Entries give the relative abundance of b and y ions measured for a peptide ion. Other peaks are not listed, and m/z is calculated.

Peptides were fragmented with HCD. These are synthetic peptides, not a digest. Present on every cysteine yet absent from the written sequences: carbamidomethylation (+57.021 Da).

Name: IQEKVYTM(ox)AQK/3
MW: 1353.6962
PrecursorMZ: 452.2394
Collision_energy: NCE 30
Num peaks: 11
147.113 34 y1
242.150 28 b2
275.171 13 y2
346.208 19 y3
492.763 23 y8²⁺
493.244 26 y4
557.284 28 y9²⁺
594.292 62 y5
621.313 36 y10²⁺
757.355 100 y6
856.423 51 y7

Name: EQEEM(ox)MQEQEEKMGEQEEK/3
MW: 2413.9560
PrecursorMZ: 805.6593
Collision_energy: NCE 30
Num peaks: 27
147.113 30 y1
258.108 56 b2
276.155 39 y2
387.151 13 b3
405.198 10 y3
489.732 10 y8²⁺
533.257 21 y4
554.253 13 y9²⁺
618.774 11 y10²⁺
662.299 11 y5
682.804 30 y11²⁺
719.321 75 y6
747.325 48 y12²⁺
811.354 57 y13²⁺
850.361 71 y7
876.874 100 y14²⁺
922.328 3 b7
941.861 10 b15²⁺
950.392 52 y15²⁺
978.456 26 y8
1014.913 33 y16²⁺
1070.411 23 b17²⁺
1079.435 41 y17²⁺
1107.499 28 y9
1236.541 20 y10
1364.600 13 y11
1493.642 15 y12

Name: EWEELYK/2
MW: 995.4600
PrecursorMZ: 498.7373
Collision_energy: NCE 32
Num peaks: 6
147.113 100 y1
310.176 68 y2
423.260 36 y3
552.303 48 y4
681.345 99 y5
867.425 11 y6

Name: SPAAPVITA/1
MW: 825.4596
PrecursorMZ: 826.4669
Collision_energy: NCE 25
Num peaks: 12
185.092 1 b2
256.129 9 b3
304.187 7 y3
327.166 30 b4
424.219 7 b5
500.308 100 y5
523.287 40 b6
571.345 15 y6
636.372 64 b7
642.382 2 y7
737.419 22 b8
739.435 2 y8

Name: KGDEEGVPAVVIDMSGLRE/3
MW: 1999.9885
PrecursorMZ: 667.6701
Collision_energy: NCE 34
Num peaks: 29
148.060 26 y1
301.151 1 b3
304.162 9 y2
346.673 1 y6²⁺
358.167 3 b7²⁺
406.693 18 b8²⁺
417.246 7 y3
430.193 2 b4
442.211 16 b9²⁺
460.729 2 y8²⁺
474.267 37 y4
491.746 17 b10²⁺
510.263 1 y9²⁺
541.280 8 b11²⁺
559.236 3 b5
561.299 49 y5
616.257 5 b6
643.842 2 y12²⁺
692.340 59 y6
715.326 67 b7
807.367 100 y7
883.416 64 b9
920.451 55 y8
927.475 4 b18²⁺
982.484 73 b10
1019.519 20 y9
1081.552 30 b11
1118.587 2 y10
1309.663 2 b13

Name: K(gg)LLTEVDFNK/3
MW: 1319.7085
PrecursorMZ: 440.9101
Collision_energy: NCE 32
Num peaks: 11
147.113 33 y1
261.156 62 y2
356.229 40 b2
408.224 47 y3
469.313 40 b3
523.251 100 y4
570.361 12 b4
622.320 63 y5
699.404 30 b5
751.362 21 y6
852.410 23 y7

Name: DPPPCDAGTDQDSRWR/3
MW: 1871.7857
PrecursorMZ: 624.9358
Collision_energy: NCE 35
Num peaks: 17
175.119 15 y1
213.087 28 b2
302.669 25 y4²⁺
310.140 12 b3
361.198 6 y2
424.212 24 y6²⁺
481.726 1 y7²⁺
532.249 1 y8²⁺
560.760 6 y9²⁺
596.279 48 y10²⁺
604.331 17 y4
653.792 18 y11²⁺
733.807 31 y12²⁺
782.334 100 y13²⁺
830.860 75 y14²⁺
847.417 8 y6
1191.550 2 y10

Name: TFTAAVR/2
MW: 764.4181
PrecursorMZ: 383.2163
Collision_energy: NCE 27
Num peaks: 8
175.119 7 y1
249.123 13 b2
274.187 2 y2
345.224 10 y3
350.171 1 b3
416.262 24 y4
517.309 100 y5
664.378 6 y6

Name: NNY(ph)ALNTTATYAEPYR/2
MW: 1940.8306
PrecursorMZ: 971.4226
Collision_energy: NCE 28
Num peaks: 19
175.119 7 y1
229.093 34 b2
435.235 86 y3
472.123 68 b3
543.160 69 b4
564.278 27 y4
635.315 35 y5
656.244 23 b5
770.287 9 b6
798.378 35 y6
871.335 7 b7
899.426 44 y7
970.463 45 y8
1071.510 62 y9
1172.558 59 y10
1286.601 100 y11
1399.685 49 y12
1470.722 47 y13
1713.752 9 y14

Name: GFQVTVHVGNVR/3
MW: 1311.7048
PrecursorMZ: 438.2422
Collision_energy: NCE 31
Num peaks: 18
175.119 25 y1
205.097 49 b2
274.187 24 y2
333.156 7 b3
341.193 100 y6²⁺
388.230 13 y3
390.727 20 y7²⁺
441.251 33 y8²⁺
445.252 73 y4
490.785 28 y9²⁺
544.320 76 y5
554.815 7 y10²⁺
632.340 2 b6
681.379 100 y6
769.399 6 b7
780.448 18 y7
881.495 34 y8
980.564 2 y9

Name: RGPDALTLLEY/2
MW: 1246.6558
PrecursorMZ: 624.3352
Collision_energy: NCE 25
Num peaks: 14
182.081 51 y1
311.124 19 y2
356.193 4 b7²⁺
412.735 23 b8²⁺
424.208 9 y3
469.277 34 b9²⁺
497.247 4 b5
533.798 14 b10²⁺
537.292 3 y4
610.331 12 b6
711.378 26 b7
824.462 83 b8
937.547 100 b9
1066.589 45 b10